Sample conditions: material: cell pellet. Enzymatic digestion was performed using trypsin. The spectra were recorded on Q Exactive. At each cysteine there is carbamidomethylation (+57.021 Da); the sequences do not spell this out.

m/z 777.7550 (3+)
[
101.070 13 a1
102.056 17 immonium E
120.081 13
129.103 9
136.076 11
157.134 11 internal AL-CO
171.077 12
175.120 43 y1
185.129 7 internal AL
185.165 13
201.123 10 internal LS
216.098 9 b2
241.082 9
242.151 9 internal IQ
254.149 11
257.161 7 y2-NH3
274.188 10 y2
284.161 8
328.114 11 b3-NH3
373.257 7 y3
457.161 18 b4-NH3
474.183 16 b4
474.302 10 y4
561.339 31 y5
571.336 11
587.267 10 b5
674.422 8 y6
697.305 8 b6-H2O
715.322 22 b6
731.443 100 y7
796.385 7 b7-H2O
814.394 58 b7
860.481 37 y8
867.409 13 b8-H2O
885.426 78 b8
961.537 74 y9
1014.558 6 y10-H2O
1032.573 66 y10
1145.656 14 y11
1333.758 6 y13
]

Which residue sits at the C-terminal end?
Arginine, i.e. R.

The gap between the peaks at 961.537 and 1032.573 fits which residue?
Observed 71.036, residue mass 71.037, matched to alanine (A).

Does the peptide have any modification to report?
Modifications to report: none.

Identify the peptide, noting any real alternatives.
QSEEIQVALSTLATEGLSTVVR, firm

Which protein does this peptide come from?
HEAT repeat domain-containing protein (HMPREF9195_01524, A0AA87NPX7, Treponema medium), residues 84 to 105.

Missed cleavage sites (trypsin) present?
No missed cleavages.

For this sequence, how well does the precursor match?
The calculated m/z is 777.7516, so the error is +4.4 ppm.